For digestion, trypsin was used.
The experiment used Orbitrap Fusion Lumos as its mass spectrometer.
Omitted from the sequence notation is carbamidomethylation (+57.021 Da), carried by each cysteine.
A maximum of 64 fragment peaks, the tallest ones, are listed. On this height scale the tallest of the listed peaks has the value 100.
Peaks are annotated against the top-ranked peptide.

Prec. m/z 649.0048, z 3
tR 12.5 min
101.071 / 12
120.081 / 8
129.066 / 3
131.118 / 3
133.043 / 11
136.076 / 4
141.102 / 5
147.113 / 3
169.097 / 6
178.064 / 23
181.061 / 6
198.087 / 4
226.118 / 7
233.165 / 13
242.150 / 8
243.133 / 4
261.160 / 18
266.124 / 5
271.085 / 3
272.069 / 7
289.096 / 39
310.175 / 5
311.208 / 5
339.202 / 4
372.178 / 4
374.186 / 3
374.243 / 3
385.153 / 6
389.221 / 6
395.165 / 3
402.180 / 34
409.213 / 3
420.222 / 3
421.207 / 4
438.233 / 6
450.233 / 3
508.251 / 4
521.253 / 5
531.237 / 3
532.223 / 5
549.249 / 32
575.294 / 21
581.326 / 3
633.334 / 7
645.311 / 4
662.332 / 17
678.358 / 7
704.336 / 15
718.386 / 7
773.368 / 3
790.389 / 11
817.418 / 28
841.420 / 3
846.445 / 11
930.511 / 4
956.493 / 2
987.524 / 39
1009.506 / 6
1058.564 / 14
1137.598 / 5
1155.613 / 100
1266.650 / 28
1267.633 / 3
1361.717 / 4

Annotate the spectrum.
- 101.071: immonium Q
- 120.081: immonium F
- 129.066: int AG
- 133.043: a1
- 136.076: immonium Y
- 141.102: int PA-CO
- 147.113: y1
- 169.097: int PA
- 226.118: int QP
- 233.165: int LF-CO
- 242.150: int QL
- 243.133: int LE
- 261.160: int LF
- 266.124: int HQ
- 271.085: b2-H2O
- 272.069: b2-NH3
- 289.096: b2
- 310.175: y2
- 339.202: int IQP
- 374.186: a3
- 374.243: int LFI
- 385.153: b3-NH3
- 389.221: int QLF
- 395.165: int EHQ
- 402.180: b3
- 409.213: y6++
- 420.222: y3-H2O
- 421.207: y3-NH3
- 438.233: y3
- 508.251: int LEHQ
- 521.253: a4
- 531.237: b4-H2O
- 532.223: b4-NH3
- 549.249: b4
- 575.294: y4
- 581.326: int PAGILE
- 633.334: y11-H2O++
- 645.311: b5-NH3
- 662.332: b5
- 704.336: y5
- 773.368: b6-NH3
- 790.389: b6
- 817.418: y6
- 930.511: y7
- 987.524: y8
- 1058.564: y9
- 1137.598: y10-H2O
- 1155.613: y10
- 1266.650: y11-NH3

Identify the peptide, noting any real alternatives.
1) CQLFIQPAGILEHQYK (confidence 99%)